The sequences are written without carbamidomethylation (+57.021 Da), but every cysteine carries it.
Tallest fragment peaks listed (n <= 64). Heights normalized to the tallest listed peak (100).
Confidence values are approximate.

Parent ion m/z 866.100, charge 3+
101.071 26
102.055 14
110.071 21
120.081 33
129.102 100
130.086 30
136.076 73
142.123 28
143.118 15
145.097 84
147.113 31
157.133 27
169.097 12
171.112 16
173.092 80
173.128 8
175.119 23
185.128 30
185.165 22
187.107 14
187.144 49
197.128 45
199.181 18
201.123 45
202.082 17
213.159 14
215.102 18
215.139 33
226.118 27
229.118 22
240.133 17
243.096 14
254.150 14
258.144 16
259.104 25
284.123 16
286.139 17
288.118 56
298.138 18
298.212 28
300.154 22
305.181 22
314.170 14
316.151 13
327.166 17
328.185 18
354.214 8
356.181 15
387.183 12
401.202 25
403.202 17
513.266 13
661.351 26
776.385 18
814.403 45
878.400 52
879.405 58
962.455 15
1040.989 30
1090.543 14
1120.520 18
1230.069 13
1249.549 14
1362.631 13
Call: TAVDSLVAYSVKIETNEN(+0.98)NLESAK
Est. probability: 0.80
Close rivals: TAVDSLVAYSVKIETNENN(+0.98)LESAK [0.05]
The site of the modification is ambiguous.
From protein: Cytoskeleton-associated protein 4 (CKAP4, Q07065) | Protein positions: 555-578 | Species: Homo sapiens
What each peak is (first sequence):
ion	m/z
imm. E	102.055
y1-H2O	129.102
y1-NH3	130.086
imm. Y	136.076
a2	145.097
y1	147.113
b2	173.092
y2-NH3	201.123
b3-H2O	254.150
internal AVD	286.139
internal ESA	288.118
internal DSL-H2O	298.138
y3	305.181
internal DSL	316.151
b4	387.183
internal LESA	401.202
y6	661.351
y7	776.385
y10	1120.520
y11	1249.549
y12	1362.631

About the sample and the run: Derived from Homo sapiens. Conditions of this sample: material: fibroblast cells; treatment: interleukin 1-beta; extract: nuclear protein fraction; method: data-dependent LC-MS/MS, Q Exactive, label-free. The proteins underwent trypsin digestion. These are HCD spectra.